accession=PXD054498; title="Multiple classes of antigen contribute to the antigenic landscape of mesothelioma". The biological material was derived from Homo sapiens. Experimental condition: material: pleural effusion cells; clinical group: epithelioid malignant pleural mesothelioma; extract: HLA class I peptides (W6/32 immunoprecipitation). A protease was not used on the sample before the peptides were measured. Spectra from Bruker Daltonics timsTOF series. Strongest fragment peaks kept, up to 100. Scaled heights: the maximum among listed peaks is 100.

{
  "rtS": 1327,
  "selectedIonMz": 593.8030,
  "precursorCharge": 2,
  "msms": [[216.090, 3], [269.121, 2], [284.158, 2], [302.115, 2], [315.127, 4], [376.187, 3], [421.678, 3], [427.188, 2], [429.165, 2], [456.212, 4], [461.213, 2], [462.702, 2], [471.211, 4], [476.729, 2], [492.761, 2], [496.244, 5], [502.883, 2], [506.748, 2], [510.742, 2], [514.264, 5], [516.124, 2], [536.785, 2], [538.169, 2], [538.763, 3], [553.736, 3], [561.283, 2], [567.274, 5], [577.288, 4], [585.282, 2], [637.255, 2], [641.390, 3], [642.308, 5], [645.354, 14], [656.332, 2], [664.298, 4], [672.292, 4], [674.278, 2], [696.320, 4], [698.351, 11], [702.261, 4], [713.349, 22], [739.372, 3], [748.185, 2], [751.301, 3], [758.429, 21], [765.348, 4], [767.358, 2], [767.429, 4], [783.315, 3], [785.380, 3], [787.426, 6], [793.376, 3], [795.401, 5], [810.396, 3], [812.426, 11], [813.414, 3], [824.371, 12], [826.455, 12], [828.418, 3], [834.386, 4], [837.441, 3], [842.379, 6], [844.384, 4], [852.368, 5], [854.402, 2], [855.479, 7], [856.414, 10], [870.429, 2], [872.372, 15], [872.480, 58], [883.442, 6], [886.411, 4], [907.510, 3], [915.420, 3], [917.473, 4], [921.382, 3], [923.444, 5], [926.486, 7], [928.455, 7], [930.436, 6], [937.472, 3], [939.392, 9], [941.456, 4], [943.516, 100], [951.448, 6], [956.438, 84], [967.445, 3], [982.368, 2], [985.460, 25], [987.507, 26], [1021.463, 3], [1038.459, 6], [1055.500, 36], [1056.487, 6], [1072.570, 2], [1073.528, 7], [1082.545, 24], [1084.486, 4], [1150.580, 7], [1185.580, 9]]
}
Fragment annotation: 645.35 [y5+]; 758.43 [y6+ +L]; 872.48 [y7+ +N]; 943.52 [y8+ +A]; 1072.57 [y9+ +E]; 536.79 [y9++]; 315.13 [b3+ +NEA]; 429.17 [b4+ +N]; 698.35 [b6+ +LR]; 956.44 [b8+ +EE]; 1055.50 [b9+ +V]; 926.49 [y8-NH3+]; 939.39 [b8-NH3+]; 1038.46 [b9-NH3+]; 216.09 [a2+]; 928.46 [a8+]; 585.28 [precursor-NH3++]; 514.26 [int(REEV)]
ID: NEANLREEVL
Reliability: near certain, 99%
Molecular formula: C49H83N15O19
Precursor error: -6.3 ppm
Bond coverage: 8 of 9
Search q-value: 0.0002
Organism: Homo sapiens
Observed mass: 1185.591 Da
Probably co-isolated: AEAEERGELAL/2 at m/z 594.29, with 787.43 [y7+]; 872.37 [b8+]; 985.46 [b9+]; 987.51 [y9+]; 1056.49 [b10+]